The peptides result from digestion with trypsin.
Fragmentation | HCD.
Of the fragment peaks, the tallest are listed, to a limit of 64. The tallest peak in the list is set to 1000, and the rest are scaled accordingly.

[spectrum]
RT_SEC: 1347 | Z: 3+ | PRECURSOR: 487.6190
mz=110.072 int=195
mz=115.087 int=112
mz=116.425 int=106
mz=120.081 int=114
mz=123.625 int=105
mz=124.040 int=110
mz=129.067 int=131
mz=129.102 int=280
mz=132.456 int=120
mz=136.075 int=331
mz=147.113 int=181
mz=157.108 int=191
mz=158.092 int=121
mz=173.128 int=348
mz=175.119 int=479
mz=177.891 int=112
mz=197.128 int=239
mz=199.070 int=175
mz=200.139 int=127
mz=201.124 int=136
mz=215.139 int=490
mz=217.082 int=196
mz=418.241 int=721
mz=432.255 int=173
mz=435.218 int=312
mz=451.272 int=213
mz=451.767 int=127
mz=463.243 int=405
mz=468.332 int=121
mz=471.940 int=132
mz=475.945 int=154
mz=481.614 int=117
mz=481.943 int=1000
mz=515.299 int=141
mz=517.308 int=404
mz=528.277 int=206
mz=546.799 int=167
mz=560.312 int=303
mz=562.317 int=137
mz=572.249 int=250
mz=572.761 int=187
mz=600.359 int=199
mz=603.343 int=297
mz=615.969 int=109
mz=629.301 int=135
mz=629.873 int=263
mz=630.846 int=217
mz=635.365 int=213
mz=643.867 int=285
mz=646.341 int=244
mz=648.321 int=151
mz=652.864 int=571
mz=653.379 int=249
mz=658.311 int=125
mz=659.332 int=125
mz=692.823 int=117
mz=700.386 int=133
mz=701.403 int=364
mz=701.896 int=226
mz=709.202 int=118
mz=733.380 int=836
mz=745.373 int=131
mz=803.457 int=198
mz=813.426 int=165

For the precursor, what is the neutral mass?
The calculation (m/z − 1.00728) × 3 returns 1459.835 Da.

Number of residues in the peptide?
A total of 14 residues.

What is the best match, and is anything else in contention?
RVLVYGGRGALGSR
Match confidence: near certain

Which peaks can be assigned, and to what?
481.943 = parent-NH3+++; 652.864 = y(13)++; 175.119 = y(1); 136.075 = Y immonium; 560.312 = y(6); 603.343 = y(12)++; 643.867 = b(13)++; 451.272 = b(8)++; 635.365 = b(13)-NH3++; 600.359 = b(12)++; 157.108 = y(1)-H2O; 432.255 = y(4); 546.799 = y(11)++; 813.426 = y(9)-NH3; 515.299 = b(10)++; 158.092 = y(1)-NH3; 468.332 = b(4); 481.614 = parent-H2O+++; 120.081 = b(2)-NH3++

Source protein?
Dihydropteridine reductase (QDPR, P09417, Homo sapiens), residues 12 to 25; it is shared, with other genes numbering 1.

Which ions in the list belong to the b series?
b4, b8, b10, b12 and b13.

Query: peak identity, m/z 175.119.
The ion y(1) accounts for m/z 175.119: the last residue (R), charge 1+.

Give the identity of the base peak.
That's parent-NH3+++ at m/z 481.943, in other words the whole peptide after loss of ammonia.